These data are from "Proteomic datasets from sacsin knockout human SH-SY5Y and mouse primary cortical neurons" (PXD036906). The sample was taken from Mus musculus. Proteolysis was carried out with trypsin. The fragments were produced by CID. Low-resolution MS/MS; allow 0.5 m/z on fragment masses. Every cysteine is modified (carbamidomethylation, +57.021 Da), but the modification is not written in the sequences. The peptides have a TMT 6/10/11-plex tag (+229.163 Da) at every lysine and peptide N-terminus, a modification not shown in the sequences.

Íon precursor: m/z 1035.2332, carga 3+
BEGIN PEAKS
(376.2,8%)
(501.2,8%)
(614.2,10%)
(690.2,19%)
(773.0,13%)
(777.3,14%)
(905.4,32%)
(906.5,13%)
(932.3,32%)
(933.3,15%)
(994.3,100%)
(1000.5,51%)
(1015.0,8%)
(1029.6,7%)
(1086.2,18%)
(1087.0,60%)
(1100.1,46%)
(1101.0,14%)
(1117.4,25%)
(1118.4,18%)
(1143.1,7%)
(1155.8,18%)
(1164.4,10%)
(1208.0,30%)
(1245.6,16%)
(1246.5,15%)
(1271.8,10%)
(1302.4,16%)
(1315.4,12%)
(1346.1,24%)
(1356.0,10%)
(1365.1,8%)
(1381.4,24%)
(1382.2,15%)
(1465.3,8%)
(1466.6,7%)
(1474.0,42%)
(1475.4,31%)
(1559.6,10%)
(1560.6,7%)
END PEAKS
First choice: LASLYQPDLASRPWTQDIEGASVK
Certainty: 99%
Mass error: +0.7 ppm
Intensity explained: 72%
Cleavages seen: 14 of 23
Organism: Mus musculus
Ion assignments: 376.2 [y1], 501.2 [b3], 614.2 [b4], 690.2 [y5], 773.0 [b12++], 777.3 [b5], 905.4 [b6], 906.5 [b6 isotope], 932.3 [y7], 933.3 [y7 isotope], 994.3 [y16++], 1087.0 [b17++], 1100.1 [y18++], 1117.4 [b8], 1118.4 [b8 isotope], 1143.1 [b18++], 1164.4 [y19++], 1208.0 [b19++], 1245.6 [y20++], 1271.8 [b21++], 1302.4 [y21++], 1315.4 [b22++], 1346.1 [y22++], 1356.0 [b23-NH3++ or b23-H2O++], 1365.1 [b23++], 1381.4 [y23++], 1559.6 [y12], 1560.6 [y12 isotope]